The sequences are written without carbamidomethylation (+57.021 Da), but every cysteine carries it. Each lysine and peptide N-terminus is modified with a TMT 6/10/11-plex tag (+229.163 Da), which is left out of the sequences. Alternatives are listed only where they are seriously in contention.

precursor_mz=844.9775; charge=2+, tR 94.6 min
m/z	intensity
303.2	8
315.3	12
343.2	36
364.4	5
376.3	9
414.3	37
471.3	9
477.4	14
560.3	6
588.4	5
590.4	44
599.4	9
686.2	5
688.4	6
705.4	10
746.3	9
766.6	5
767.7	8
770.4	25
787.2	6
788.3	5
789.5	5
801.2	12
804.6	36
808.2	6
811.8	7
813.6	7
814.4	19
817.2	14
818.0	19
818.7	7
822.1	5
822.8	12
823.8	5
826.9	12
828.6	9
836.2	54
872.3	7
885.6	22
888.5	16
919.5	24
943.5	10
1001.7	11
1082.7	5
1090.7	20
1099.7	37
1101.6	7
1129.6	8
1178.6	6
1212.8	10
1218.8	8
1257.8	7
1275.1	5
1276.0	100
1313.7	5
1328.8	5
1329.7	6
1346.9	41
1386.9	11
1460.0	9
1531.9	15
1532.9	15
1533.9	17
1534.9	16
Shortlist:
#1 LAPGSDDVDITK 0.99
Elemental formula: C68[13C]8H127N15[15N]2O25
Precursor mass error: +0.4 ppm
Intensity explained: 58%
Bond coverage: 9 of 11
From protein: DnaJ subfamily C member 2 (PAPYR_7162, A0ABQ8UIU4)
Neutral mass: 1687.940 Da
Labelled peaks:
1276.0	y10
836.2	precursor-H2O^2
590.4	y3
1346.9	y11
414.3	b2
1099.7	b9
804.6	y5
343.2	b1
770.4	b6
919.5	y6
885.6	b7
477.4	y2
315.3	a1
1212.8	b10
705.4	y4
376.3	y1
1257.8	y10-H2O
1178.6	y9
1329.7	y11-NH3
688.4	y4-NH3
1328.8	y11-H2O
1313.7	b11

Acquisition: Sample origin: Paratrimastix pyriformis. Conditions of this sample: material: cells; tmt channels: differential centrifugation subcellular fractions (LOPIT). Protein digestion was performed with trypsin. For these measurements the instrument was Orbitrap Fusion and fragmentation was done by CID. Fragment m/z values are accurate only to about 0.5.